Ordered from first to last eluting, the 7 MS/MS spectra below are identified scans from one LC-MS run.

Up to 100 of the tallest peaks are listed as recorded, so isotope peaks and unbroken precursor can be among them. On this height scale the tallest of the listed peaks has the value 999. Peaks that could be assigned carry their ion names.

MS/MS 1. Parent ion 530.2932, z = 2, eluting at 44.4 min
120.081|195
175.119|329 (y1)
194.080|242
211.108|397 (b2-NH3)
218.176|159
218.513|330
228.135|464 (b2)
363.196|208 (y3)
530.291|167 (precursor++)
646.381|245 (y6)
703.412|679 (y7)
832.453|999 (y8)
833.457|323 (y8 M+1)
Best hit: VQEGGLLTSR (0.99)

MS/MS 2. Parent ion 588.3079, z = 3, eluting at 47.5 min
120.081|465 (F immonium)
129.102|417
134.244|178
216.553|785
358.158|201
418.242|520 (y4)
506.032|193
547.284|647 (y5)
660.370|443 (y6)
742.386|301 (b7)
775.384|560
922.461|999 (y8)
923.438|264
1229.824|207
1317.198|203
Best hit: VKQTGNNVFDIEVGSR (0.90)

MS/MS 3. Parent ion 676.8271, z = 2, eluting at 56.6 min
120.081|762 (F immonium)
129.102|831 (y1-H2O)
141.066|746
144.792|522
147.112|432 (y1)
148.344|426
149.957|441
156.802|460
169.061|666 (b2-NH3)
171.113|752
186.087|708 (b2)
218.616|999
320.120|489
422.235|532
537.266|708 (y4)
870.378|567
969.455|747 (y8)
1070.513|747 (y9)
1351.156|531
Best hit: ANPTGFDINEFK (0.90)

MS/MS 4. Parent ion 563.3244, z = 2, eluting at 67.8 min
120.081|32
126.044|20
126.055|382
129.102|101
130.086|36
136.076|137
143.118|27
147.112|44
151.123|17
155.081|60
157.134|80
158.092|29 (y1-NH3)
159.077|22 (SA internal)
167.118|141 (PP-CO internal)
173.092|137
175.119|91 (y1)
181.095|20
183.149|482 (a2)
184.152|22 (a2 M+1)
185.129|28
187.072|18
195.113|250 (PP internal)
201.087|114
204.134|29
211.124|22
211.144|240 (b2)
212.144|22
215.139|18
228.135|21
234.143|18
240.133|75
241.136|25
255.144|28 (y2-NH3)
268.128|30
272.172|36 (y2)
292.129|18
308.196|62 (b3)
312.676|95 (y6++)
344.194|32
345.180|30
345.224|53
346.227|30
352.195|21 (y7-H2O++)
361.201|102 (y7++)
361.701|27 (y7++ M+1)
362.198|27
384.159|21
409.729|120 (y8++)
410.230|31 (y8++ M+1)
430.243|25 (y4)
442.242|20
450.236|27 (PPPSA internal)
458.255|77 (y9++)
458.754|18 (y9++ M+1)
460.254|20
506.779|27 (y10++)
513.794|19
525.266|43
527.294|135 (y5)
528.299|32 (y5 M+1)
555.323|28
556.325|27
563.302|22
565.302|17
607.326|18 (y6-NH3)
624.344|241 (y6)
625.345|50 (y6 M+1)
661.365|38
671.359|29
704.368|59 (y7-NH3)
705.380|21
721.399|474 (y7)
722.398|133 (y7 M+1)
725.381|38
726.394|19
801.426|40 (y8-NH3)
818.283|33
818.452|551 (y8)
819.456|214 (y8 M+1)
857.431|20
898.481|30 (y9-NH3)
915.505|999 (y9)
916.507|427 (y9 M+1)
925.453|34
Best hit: LPPPPPPSAPR (0.99)

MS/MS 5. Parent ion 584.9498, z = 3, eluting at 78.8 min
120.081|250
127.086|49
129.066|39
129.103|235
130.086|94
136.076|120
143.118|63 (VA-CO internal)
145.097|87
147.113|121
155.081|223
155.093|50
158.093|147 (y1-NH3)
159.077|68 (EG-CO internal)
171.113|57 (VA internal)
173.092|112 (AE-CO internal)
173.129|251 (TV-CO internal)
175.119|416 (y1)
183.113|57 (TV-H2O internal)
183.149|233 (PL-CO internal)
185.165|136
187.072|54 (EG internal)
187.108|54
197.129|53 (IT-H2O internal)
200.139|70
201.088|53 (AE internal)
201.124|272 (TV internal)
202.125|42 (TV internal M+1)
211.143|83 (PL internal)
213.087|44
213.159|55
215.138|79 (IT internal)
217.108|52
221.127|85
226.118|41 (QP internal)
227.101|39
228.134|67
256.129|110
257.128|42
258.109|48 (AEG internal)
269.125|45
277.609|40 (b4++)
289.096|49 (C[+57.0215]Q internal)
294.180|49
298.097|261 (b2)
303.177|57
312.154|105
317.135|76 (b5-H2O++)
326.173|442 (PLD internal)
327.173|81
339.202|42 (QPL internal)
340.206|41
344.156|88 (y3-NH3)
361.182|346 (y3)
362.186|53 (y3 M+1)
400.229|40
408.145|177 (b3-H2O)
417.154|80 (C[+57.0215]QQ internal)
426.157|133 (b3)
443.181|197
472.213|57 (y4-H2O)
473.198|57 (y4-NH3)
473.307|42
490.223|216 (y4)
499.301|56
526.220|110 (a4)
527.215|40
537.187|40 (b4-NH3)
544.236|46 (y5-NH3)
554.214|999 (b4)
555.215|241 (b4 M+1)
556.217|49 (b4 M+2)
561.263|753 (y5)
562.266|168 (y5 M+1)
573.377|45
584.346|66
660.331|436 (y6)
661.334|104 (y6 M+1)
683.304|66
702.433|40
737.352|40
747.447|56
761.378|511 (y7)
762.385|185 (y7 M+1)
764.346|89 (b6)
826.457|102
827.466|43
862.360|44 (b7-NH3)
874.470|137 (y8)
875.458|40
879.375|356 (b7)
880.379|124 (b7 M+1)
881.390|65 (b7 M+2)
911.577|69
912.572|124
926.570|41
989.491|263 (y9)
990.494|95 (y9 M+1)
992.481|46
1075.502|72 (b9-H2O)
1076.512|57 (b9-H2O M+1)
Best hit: HC[+57.0215]QQPLDITVAEGER (0.99)

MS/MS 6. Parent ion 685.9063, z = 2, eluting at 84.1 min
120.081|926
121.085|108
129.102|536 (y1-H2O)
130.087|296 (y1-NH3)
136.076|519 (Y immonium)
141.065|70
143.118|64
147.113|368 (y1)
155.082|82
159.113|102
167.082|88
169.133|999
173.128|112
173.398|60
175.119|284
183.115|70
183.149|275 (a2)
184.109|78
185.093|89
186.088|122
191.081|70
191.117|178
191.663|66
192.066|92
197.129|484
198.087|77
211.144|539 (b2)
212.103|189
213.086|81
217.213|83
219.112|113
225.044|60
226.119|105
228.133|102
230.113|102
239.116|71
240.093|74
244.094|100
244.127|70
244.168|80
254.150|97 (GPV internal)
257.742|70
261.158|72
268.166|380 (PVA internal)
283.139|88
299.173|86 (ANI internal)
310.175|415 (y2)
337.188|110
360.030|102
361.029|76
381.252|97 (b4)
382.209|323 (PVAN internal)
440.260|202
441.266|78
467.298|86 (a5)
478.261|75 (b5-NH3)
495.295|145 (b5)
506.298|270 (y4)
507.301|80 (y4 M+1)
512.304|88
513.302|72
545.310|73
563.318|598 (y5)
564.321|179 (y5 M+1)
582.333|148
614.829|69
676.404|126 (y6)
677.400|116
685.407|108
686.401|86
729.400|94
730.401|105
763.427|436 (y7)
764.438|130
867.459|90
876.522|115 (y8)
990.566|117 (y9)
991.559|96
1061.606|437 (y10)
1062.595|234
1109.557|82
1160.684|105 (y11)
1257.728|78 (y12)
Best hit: IPVANISIGPVYK (0.99)

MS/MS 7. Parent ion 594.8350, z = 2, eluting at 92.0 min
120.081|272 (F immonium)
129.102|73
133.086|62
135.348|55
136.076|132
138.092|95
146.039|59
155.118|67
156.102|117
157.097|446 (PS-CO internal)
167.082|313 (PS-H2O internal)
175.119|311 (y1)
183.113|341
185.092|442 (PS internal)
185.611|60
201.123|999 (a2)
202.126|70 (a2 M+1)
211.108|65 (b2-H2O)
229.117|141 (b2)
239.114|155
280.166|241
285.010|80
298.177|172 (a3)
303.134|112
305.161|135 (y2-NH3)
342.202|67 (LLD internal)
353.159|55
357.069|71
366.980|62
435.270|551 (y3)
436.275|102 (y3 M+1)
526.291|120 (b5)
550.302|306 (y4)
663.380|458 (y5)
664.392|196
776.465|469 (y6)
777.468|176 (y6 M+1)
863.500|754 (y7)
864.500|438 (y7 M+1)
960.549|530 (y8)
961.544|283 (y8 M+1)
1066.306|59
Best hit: EVPSLLDIFR (0.99)

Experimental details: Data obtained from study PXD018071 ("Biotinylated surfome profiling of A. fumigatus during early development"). The sample was prepared from Aspergillus fumigatus CEA10. Sample details: strain: CEA10; extract: SDS buffer extract. The digesting enzyme was trypsin. Source instrument: Q Exactive HF.